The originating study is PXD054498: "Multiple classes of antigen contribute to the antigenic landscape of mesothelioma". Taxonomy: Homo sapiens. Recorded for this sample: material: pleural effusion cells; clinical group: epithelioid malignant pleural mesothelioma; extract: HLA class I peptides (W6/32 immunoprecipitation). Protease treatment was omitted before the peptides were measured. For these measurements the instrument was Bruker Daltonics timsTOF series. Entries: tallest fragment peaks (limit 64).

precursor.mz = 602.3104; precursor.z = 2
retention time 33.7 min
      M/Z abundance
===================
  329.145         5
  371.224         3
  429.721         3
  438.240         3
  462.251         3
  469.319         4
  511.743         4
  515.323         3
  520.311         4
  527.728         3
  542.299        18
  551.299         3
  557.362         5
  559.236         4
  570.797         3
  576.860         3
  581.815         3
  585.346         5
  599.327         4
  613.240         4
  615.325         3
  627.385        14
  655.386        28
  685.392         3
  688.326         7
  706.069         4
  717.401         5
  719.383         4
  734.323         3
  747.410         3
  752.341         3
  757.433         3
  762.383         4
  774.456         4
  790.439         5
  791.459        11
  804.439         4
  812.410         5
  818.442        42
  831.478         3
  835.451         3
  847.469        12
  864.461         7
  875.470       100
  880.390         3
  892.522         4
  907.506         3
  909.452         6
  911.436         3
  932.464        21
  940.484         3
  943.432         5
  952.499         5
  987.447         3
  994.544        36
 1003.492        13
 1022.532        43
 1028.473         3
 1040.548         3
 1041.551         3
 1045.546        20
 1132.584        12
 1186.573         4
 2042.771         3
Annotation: {"y2": 329.145, "b8-NH3++": 429.721, "b8++": 438.240, "b5": 542.299, "a6": 627.385, "b6": 655.386, "b7": 818.442, "a8": 847.469, "b8": 875.470, "y7": 932.464, "a9": 994.544, "b9": 1022.532, "y8": 1045.546, "y9": 1132.584}
Peptide candidates:
#1 ASINRIYGFY, 98%
Formula: C57H82N14O15 | Bonds covered: 8 of 9 | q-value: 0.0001 | Measured neutral mass: 1202.606 Da